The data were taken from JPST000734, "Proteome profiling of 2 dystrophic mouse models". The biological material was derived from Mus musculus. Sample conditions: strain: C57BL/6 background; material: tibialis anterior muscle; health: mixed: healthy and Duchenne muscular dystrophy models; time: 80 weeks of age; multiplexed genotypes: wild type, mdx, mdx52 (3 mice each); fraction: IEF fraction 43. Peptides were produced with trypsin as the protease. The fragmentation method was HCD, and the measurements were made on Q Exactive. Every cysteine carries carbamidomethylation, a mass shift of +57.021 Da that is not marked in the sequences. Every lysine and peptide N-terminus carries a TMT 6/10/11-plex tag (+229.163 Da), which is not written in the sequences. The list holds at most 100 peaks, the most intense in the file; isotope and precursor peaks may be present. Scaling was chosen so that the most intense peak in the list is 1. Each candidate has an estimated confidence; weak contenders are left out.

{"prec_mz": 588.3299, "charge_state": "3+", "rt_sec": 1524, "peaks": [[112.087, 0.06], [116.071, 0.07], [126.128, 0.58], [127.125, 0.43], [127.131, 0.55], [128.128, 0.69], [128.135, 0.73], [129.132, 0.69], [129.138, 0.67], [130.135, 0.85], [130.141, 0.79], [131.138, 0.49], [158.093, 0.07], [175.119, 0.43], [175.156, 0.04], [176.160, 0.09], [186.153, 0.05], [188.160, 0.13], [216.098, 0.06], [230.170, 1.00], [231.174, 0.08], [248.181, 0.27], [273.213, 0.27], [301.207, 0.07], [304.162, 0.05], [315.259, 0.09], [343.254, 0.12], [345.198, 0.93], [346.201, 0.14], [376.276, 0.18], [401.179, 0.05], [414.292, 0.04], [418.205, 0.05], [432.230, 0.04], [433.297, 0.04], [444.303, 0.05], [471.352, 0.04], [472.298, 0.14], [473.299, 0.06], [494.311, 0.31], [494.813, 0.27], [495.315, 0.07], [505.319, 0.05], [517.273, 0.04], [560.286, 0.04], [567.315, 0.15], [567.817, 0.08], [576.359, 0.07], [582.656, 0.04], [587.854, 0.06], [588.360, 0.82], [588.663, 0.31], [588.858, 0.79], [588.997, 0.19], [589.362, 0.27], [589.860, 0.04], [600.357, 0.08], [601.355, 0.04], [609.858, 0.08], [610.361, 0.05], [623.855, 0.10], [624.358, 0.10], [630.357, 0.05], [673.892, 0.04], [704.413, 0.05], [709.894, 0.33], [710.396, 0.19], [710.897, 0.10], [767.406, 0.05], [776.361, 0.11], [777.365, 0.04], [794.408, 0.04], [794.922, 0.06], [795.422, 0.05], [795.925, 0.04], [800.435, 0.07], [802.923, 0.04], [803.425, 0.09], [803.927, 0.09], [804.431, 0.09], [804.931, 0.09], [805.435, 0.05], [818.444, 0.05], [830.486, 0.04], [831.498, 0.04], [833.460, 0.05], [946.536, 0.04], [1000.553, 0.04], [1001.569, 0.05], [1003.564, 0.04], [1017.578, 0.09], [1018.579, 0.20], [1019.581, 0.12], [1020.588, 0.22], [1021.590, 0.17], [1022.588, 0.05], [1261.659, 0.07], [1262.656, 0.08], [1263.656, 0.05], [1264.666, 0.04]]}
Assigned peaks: 112.087 immonium R-NH3; 126.128 reporter ion; 127.125 reporter ion; 127.131 reporter ion; 128.128 reporter ion; 128.135 reporter ion; 129.132 reporter ion; 129.138 reporter ion; 130.135 reporter ion; 130.141 reporter ion; 131.138 reporter ion; 158.093 y1-NH3+; 175.119 y1+; 230.170 cleaved tag; 231.174 cleaved tag M+1; 304.162 y2+; 345.198 b1+; 346.201 b1+ M+1; 401.179 y3-NH3+; 418.205 y3+; 432.230 b2+; 494.311 y6++; 494.813 y6++ M+1; 495.315 y6++ M+2; 517.273 y4+; 560.286 b3+; 567.315 b6++; 567.817 b6++ M+1; 582.656 precursor-NH3+++; 623.855 b7++; 624.358 b7++ M+1; 630.357 y5+; 709.894 y10++; 710.396 y10++ M+1; 710.897 y10++ M+2; 776.361 b5+; 777.365 b5+ M+1
Peptide call: N[Deamidated]SQTDKLVNER (firm)
Modifications: deamidation on N1
Elemental formula: C68[13C]8H129N19[15N]2O26
Monoisotopic mass: 1761.9627 Da
Mass error: +2.9 ppm
Share of listed intensity explained: 62%
Bonds covered: 9 of 10
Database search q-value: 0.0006
From protein: Sodium/potassium-transporting ATPase subunit alpha-2 (Atp1a2, Q6PIE5)
Measured neutral mass: 1761.968 Da
Order taken from the database: T4-D5